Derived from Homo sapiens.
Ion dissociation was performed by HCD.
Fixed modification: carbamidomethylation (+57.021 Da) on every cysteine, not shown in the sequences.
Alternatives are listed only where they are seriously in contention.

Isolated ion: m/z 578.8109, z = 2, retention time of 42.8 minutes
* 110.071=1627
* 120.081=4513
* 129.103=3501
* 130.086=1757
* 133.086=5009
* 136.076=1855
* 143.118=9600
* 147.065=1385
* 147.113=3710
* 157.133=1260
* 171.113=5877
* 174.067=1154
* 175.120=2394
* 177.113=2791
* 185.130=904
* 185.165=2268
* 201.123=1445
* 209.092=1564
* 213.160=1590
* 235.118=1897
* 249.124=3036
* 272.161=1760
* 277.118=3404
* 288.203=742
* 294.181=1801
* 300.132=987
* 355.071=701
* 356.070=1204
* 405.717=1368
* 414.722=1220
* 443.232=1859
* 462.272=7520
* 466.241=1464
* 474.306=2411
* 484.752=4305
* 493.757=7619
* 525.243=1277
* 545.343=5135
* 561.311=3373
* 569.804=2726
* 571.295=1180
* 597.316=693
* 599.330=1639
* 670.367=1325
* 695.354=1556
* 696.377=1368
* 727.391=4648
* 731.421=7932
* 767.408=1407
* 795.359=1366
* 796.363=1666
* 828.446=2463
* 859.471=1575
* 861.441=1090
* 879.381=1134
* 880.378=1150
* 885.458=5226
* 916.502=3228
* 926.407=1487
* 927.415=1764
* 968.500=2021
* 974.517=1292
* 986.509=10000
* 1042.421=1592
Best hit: AVTGTGAHPAFK
Certainty: 99%
Modifications: none
Neutral mass: 1155.607 Da
Order taken from the database: A1-V2, P9-A10
Assignments:
* 110.071=1627 immonium H
* 120.081=4513 immonium F
* 129.103=3501 y1-H2O
* 130.086=1757 y1-NH3
* 133.086=5009 ?
* 136.076=1855 ?
* 143.118=9600 a2
* 147.065=1385 ?
* 147.113=3710 y1
* 157.133=1260 ?
* 171.113=5877 b2
* 174.067=1154 ?
* 175.120=2394 ?
* 177.113=2791 ?
* 185.130=904 ?
* 185.165=2268 ?
* 201.123=1445 int(VT)
* 209.092=1564 ?
* 213.160=1590 ?
* 235.118=1897 int(HP)
* 249.124=3036 ?
* 272.161=1760 b3
* 277.118=3404 ?
* 288.203=742 ?
* 294.181=1801 y2
* 300.132=987 ?
* 355.071=701 ?
* 356.070=1204 ?
* 405.717=1368 y8-H2O 2+
* 414.722=1220 y8 2+
* 443.232=1859 y9 2+
* 462.272=7520 y4
* 466.241=1464 ?
* 474.306=2411 ?
* 484.752=4305 y10-H2O 2+
* 493.757=7619 y10 2+
* 525.243=1277 ?
* 545.343=5135 ?
* 561.311=3373 ?
* 569.804=2726 prec-H2O 2+
* 571.295=1180 ?
* 597.316=693 ?
* 599.330=1639 y5
* 670.367=1325 y6
* 695.354=1556 b8
* 696.377=1368 ?
* 727.391=4648 y7
* 731.421=7932 ?
* 767.408=1407 ?
* 795.359=1366 ?
* 796.363=1666 ?
* 828.446=2463 y8
* 859.471=1575 ?
* 861.441=1090 ?
* 879.381=1134 ?
* 880.378=1150 ?
* 885.458=5226 y9
* 916.502=3228 ?
* 926.407=1487 ?
* 927.415=1764 ?
* 968.500=2021 y10-H2O
* 974.517=1292 ?
* 986.509=10000 y10
* 1042.421=1592 ?